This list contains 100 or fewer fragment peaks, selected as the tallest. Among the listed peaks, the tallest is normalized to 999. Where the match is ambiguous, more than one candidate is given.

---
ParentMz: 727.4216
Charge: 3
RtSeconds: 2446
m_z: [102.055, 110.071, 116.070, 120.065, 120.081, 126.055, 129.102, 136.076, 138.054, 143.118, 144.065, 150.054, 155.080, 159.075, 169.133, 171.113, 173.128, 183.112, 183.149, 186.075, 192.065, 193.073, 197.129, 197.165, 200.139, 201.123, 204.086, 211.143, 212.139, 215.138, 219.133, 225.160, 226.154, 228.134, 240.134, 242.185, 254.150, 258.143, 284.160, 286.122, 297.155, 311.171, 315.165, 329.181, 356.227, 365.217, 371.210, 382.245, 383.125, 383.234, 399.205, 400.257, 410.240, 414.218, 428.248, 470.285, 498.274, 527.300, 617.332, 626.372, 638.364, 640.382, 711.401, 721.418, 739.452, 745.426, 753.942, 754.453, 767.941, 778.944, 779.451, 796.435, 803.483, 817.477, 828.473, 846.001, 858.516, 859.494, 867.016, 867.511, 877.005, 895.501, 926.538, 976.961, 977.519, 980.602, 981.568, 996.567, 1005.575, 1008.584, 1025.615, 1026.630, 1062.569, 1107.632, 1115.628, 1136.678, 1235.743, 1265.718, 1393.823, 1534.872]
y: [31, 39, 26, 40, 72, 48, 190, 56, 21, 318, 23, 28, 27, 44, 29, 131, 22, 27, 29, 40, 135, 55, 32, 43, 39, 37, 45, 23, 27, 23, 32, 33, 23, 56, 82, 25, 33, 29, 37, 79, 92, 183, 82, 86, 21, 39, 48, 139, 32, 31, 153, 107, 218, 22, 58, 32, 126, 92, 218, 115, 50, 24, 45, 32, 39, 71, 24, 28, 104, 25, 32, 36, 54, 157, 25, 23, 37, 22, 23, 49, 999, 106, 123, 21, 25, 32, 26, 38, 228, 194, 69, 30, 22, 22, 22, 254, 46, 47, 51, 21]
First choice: GIGTVPVGRVETGVIKPGMLVT
ID confidence: 99%
PTMs: none | Chemical formula: C97H170N26O28S | Monoisotopic mass: 2179.2399 Da | Bonds covered: 12 of 21 | Protein match: Elongation factor 1-alpha (LOC103514985, A0A1S3DCE5) | Organism: Diaphorina citri | Observed mass: 2179.243 Da | Residues whose order the peaks leave open: G1-I2, G8-V14, P17-G18, M19-L20
Peaks accounted for: 102.055: y1-H2O, 120.065: y1, 143.118: a2, 155.080: int. PG, 159.075: int. GT, 169.133: int. VP-CO, 171.113: b2, 197.129: int. VP, 200.139: a3, 201.123: y2-H2O, 219.133: y2, 226.154: int. KP, 228.134: b3, 240.134: int. GTV-H2O, 242.185: int. IK, 254.150: int. PVG, 258.143: int. GTV, 286.122: int. PGM, 311.171: b4-H2O, 329.181: b4, 399.205: int. PGML, 400.257: a5, 410.240: b5-H2O, 414.218: int. KPGM, 428.248: b5, 470.285: y9-H2O++, 498.274: int. PGMLV, 617.332: y6, 638.364: int. PVGRVE, 721.418: parent-H2O+++, 745.426: y7, 778.944: y15++, 779.451: y15++ isotope, 828.473: y16++, 858.516: y8, 859.494: b18++, 877.005: y17++, 926.538: y18++, 981.568: b20++, 996.567: y20-H2O++, 1005.575: y20++

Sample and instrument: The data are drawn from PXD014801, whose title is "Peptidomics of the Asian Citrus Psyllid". Derived from Diaphorina citri. Sample preparation did not include digestion with a protease. Recorded on Orbitrap Fusion Lumos.